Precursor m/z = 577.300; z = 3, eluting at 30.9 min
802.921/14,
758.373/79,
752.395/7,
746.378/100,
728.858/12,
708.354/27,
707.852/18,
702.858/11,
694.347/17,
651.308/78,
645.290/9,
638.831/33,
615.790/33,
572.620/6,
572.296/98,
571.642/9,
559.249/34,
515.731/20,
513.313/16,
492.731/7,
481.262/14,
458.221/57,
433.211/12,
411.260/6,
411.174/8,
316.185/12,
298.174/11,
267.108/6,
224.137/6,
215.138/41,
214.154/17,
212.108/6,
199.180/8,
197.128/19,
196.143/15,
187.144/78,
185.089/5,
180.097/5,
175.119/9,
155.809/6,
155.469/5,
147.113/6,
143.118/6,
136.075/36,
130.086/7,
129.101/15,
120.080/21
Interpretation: TLTIALSDGGRPDNSGR - 0.99
Mods: none
Chemical formula: C70H120N24O27
Species: Caenorhabditis elegans
Precursor neutral mass: 1728.878 Da
Ion assignments: {"175.119": "y1", "187.144": "a2", "197.128": "b2-H2O", "215.138": "b2", "298.174": "b3-H2O", "316.185": "b3", "411.260": "b4-H2O", "433.211": "y4", "458.221": "y9^2+", "515.731": "y10^2+", "559.249": "y11^2+", "615.790": "y12^2+", "645.290": "y6", "651.308": "y13^2+", "707.852": "y14^2+", "708.354": "y14^2+ M+1", "758.373": "y15^2+"}

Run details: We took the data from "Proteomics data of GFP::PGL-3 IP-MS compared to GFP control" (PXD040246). Source organism: Caenorhabditis elegans. Cleaved with trypsin. Data were collected with HCD fragmentation on Orbitrap Exploris 480.